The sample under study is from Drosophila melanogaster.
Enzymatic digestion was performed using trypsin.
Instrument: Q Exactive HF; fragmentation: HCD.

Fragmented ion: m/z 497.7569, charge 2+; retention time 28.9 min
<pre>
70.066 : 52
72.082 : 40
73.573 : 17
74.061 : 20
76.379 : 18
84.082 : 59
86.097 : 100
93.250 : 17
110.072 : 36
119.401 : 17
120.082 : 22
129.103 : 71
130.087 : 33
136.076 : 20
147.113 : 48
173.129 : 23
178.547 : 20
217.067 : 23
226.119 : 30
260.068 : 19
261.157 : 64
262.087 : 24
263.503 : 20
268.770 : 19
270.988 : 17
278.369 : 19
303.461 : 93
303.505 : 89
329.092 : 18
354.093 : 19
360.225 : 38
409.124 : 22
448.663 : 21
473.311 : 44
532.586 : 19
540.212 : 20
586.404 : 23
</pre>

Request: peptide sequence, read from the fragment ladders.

Precursor: m/z 497.7569; charge: 2+; neutral mass: 993.499 Da.

y ladder, starting at 19.018 for water plus a proton, read from the C-terminus:
y1 147.113: +128.095 = K
y2 261.157: +114.044 = N
y3 360.225: +99.068 = V
y4 473.311: +113.086 = L/I
Taking the last y ion from MH+ leaves 521.20 = a gap that this step does not resolve

Take a proton (1.007) as the start and read the b series from the N-terminus:
b2 262.087: +261.080 = tentatively M(+15.99) + N, order unknown
b3 409.124: +147.037 = M(+15.99)

Given the precursor mass, the b ion at 409.124 and the y ion at 473.311 break bonds that are 113.08 apart: L/I

Result: <261.080>M(ox)LLVNK, incomplete where a mass is shown. L is written for L/I.

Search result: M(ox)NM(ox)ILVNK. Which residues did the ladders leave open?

261.080 = M(ox)N (calculated 261.078)
Total: 993.499 Da calculated, 993.499 Da from the precursor.

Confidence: firm
Fragment assignments: 72.082 immonium V, 84.082 immonium K-NH3, 86.097 immonium L/I, 129.103 y1-H2O, 130.087 y1-NH3, 147.113 y1, 261.157 y2, 262.087 b2, 360.225 y3, 409.124 b3, 473.311 y4